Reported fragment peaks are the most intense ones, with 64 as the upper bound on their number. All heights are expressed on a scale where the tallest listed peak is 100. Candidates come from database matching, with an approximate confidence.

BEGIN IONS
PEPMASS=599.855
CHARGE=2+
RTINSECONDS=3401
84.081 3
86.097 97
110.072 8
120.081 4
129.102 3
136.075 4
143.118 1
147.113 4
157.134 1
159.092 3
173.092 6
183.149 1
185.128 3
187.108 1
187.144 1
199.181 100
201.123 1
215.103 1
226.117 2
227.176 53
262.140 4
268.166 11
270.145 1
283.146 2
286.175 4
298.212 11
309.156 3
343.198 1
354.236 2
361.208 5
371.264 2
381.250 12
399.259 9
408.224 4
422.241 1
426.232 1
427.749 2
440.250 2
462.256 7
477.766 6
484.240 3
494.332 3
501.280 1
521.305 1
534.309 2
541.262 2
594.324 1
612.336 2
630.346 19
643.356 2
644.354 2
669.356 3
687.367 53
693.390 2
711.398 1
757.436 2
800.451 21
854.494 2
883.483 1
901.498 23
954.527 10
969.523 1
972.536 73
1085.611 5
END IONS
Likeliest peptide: IIATLGPATVDK
Assignment confidence: 99%
Could also be: none close
Theoretical neutral mass: 1197.6969 Da
Intensity explained: 91%
Neutral mass: 1197.695 Da
Order not shown by the fragments: P7-A8
Peak labels:
ion	m/z
y1	147.113
y2	262.140
y3	361.208
y4	462.256
y6	630.346
y7	687.367
y8	800.451
y9	901.498
y10	972.536
y11	1085.611
b2	227.176
b3	298.212
b4	399.259
y1-H2O	129.102
y3-H2O	343.198
y6-H2O	612.336
y7-H2O	669.356
y9-H2O	883.483
y10-H2O	954.527
y10-H2O²⁺	477.766
y11-H2O²⁺	534.309
b4-H2O	381.250
b5-H2O	494.332
a2	199.181
a4	371.264
internal-IA-CO	157.134
internal-AT	173.092
internal-IA	185.128
internal-VD-CO	187.108
internal-TV	201.123
internal-VD	215.103
internal-GPA	226.117
internal-LGP	268.166
internal-PAT	270.145
internal-IAT	286.175
internal-PATVD	484.240
immonium K-NH3	84.081
immonium L/I	86.097

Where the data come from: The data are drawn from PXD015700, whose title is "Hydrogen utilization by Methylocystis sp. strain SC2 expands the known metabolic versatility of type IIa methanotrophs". The material is from Methylocystis hydrogenophila. Recorded for this sample: strain: SC2; material: cells. Protein cleavage by trypsin. Data acquired on Q Exactive.